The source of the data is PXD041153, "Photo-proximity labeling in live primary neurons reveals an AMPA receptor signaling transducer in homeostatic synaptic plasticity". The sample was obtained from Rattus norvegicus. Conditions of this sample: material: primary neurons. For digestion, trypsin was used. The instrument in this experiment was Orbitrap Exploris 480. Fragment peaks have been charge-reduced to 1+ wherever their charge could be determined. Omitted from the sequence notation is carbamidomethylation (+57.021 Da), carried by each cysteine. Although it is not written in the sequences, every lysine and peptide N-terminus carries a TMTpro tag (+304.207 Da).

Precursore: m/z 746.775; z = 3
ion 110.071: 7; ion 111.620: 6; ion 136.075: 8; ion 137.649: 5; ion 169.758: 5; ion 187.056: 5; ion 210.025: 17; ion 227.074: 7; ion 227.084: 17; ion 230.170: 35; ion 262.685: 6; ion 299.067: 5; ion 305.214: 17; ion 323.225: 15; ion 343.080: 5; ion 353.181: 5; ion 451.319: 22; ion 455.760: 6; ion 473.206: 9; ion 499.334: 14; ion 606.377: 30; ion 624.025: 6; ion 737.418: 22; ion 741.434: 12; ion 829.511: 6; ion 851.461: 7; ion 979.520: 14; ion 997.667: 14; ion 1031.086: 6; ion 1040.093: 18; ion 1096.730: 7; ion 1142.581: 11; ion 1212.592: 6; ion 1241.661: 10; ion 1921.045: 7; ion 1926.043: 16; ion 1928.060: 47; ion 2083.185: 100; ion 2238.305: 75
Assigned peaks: 136.075 [immonium Y], 305.214 [intact tag], 451.319 [y(1)], 499.334 [y(3)++], 606.377 [b(3)], 737.418 [b(4)], 851.461 [b(5)], 979.520 [b(6)], 997.667 [y(3)], 1096.730 [y(4)], 1142.581 [b(7)], 1241.661 [b(8)], 2238.305 [precursor]
Putative peptide: TSLMNQYVNKK - 99%
PTMs: only the fixed ones
Formula: C81[13C]21H171N19[15N]6O27S
Bonds covered: 7 of 10
Residues whose order the peaks leave open: T1-L3, N9-K10